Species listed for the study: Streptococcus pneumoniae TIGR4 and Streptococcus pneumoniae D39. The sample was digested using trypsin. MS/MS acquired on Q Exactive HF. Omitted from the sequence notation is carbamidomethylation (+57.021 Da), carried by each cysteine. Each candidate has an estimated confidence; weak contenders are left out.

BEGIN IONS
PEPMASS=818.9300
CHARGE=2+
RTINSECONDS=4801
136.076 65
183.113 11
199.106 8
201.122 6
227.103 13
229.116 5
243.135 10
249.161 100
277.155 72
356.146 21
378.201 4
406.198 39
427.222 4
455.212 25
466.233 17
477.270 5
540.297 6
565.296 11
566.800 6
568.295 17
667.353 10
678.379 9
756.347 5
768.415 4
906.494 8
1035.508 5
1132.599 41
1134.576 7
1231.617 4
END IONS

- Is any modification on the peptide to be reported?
  No reportable modification.

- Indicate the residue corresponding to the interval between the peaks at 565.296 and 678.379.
  Gap 113.083: leucine or isoleucine (L/I), residue mass 113.084.

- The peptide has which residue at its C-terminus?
  The residue is lysine (K).

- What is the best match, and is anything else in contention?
  YLEVPEEVLVTSMK, high

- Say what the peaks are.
  136.076 is immonium Y; 183.113 is VT-H2O internal; 199.106 is PE-CO internal; 201.122 is VT internal; 227.103 is PE internal; 229.116 is EV internal; 243.135 is LE internal; 249.161 is a2; 277.155 is b2; 356.146 is PEE internal; 378.201 is a3; 406.198 is b3; 455.212 is EVPE internal; 466.233 is y4; 565.296 is y5; 566.800 is y10++; 568.295 is PEEVL internal; 678.379 is y6; 906.494 is y8; 1132.599 is y10

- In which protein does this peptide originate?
  Glycine--tRNA ligase beta subunit (glyS, Q04JM8, Streptococcus pneumoniae), residues 265 to 278.

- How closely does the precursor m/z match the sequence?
  theoretical_mz=818.9288; error=+1.5 ppm.

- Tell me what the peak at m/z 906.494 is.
  The identity of the m/z 906.494 peak is y8: the last 8 residues (EVLVTSMK), charge 1+.